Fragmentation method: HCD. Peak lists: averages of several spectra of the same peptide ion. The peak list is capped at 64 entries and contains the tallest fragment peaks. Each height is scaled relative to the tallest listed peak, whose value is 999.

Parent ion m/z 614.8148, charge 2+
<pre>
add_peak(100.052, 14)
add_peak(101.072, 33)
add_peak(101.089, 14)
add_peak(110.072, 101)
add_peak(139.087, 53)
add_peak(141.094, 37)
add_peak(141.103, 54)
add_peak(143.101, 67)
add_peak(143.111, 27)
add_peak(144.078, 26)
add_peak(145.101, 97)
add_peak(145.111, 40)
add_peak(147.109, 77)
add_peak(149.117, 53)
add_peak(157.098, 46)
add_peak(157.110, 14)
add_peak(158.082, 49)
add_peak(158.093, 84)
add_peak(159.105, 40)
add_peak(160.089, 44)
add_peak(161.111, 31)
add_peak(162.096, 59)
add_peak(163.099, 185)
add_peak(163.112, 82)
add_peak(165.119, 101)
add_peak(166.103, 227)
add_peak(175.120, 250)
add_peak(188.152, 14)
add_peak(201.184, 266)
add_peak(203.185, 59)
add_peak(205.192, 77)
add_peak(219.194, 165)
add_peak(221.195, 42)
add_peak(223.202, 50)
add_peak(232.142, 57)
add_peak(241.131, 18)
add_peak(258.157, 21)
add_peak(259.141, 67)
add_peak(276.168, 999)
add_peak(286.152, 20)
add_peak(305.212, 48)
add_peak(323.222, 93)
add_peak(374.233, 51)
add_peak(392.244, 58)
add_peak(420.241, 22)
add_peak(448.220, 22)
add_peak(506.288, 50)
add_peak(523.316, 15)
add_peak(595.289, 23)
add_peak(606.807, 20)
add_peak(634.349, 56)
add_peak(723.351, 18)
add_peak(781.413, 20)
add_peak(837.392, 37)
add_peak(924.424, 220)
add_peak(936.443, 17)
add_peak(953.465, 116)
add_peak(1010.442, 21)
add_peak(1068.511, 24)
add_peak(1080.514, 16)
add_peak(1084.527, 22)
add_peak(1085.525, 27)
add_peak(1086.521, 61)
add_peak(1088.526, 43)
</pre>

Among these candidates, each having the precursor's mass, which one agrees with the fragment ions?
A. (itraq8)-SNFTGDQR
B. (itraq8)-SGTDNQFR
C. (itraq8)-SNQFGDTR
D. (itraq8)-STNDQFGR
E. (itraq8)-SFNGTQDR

(itraq8)-SNQFGDTR, labeled C. The counts of b and y ions that match are 5 for A, 3 for B, 11 for C, 4 for D and 3 for E.

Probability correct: 0.99
Assignments:
175.120,y1
276.168,y2
448.220,y4
595.289,y5
723.351,y6
837.392,y7
392.244,b1
506.288,b2
634.349,b3
781.413,b4
953.465,b6
157.110,y1-18
158.093,y1-17
258.157,y2-18
259.141,y2-17
936.443,b6-17
101.072,imm Q
305.212,whole tag